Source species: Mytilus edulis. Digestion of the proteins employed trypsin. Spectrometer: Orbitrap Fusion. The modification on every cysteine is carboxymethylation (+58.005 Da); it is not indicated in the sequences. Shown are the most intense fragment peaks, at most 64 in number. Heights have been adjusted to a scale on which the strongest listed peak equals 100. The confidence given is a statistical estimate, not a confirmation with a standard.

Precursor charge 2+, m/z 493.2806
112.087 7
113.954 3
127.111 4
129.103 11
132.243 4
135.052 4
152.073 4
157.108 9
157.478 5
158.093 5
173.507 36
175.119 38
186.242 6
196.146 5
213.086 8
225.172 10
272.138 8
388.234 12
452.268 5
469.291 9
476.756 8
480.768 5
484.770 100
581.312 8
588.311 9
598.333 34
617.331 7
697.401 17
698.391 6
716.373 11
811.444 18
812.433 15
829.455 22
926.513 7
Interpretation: RLQAEVNR
Match confidence: near certain
Calculated monoisotopic mass: 984.5465 Da | Error: +0.2 ppm | Share of listed intensity explained: 70% | Backbone bonds with an ion: 7 of 7 | Taxon: Mytilus edulis | Observed mass: 984.547 Da | Peptide ends: one end was not made by the enzyme
Peak identities:
175.119 y1
388.234 y3
588.311 y5
716.373 y6
829.455 y7
469.291 b4
598.333 b5
697.401 b6
811.444 b7
157.108 y1-H2O
158.093 y1-NH3
272.138 y2-NH3
812.433 y7-NH3
581.312 b5-NH3
484.770 precursor-NH3 2+
112.087 immonium R-NH3